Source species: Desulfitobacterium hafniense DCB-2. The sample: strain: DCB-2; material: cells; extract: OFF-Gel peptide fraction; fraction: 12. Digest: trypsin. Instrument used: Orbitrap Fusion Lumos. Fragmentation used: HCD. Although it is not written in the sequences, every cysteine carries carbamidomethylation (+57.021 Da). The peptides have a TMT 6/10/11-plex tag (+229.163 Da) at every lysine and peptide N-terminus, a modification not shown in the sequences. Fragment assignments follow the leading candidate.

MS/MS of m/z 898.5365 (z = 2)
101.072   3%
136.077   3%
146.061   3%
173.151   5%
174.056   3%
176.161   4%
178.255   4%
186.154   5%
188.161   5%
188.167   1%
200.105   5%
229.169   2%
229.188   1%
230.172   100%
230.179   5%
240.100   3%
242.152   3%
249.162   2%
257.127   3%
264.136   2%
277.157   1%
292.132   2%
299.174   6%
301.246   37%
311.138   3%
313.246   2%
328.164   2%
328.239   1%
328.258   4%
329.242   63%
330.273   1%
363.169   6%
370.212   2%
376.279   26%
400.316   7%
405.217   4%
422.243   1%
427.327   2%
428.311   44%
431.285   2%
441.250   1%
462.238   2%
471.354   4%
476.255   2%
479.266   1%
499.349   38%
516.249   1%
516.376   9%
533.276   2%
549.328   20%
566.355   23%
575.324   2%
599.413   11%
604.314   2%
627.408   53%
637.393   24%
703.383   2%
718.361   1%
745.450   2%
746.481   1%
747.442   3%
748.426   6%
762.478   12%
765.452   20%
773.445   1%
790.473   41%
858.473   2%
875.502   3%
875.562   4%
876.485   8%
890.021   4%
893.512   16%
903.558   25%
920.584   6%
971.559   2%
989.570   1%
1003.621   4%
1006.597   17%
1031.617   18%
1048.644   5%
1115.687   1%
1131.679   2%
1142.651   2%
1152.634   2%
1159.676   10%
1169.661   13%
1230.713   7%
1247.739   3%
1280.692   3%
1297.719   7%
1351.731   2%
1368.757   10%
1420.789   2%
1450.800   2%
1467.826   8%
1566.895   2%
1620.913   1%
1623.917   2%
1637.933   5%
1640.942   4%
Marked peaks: 101.072 = Q immonium | 136.077 = Y immonium | 200.105 = internal AQ | 230.172 = tag ion | 242.152 = internal LQ | 249.162 = internal YL-CO | 257.127 = internal QQ | 264.136 = internal QY-CO | 277.157 = internal YL | 292.132 = internal QY | 299.174 = internal VAQ | 301.246 = a1 | 328.164 = internal QQA | 329.242 = b1 | 363.169 = internal AQY | 370.212 = internal LQQ | 376.279 = y1 | 400.316 = a2 | 405.217 = internal QYL | 428.311 = b2 | 441.250 = internal LQQA | 462.238 = internal VAQY | 471.354 = a3 | 476.255 = internal AQYL | 499.349 = b3 | 533.276 = internal QYLQ | 549.328 = y2-NH3 | 566.355 = y2 | 599.413 = a4 | 627.408 = b4 | 637.393 = y3 | 747.442 = y4-H2O | 748.426 = y4-NH3 | 762.478 = a5 | 765.452 = y4 | 773.445 = b5-NH3 | 790.473 = b5 | 875.562 = a6 | 876.485 = y5-NH3 | 890.021 = p-NH3 2+ | 893.512 = y5 | 903.558 = b6 | 989.570 = y6-NH3 | 1003.621 = a7 | 1006.597 = y6 | 1031.617 = b7 | 1131.679 = a8 | 1142.651 = b8-NH3 | 1152.634 = y7-NH3 | 1159.676 = b8 | 1169.661 = y7 | 1230.713 = b9 | 1280.692 = y8-NH3 | 1297.719 = y8 | 1351.731 = y9-NH3 | 1368.757 = y9 | 1420.789 = b10 | 1450.800 = y10-NH3 | 1467.826 = y10
Assignment: VVAQYLQQAW(kyn)K
Probability: 0.90
Other candidates: nothing close
Formula: C78[13C]8H136N18[15N]2O21; Calculated monoisotopic mass: 1795.0398 Da; Error: +10.4 ppm; Matched intensity: 86%; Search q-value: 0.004; Source protein: Extracellular solute-binding protein family 5 (Dhaf_3016, B8FZX8); Residues: 404-414; Species: Desulfitobacterium hafniense; Observed mass: 1795.058 Da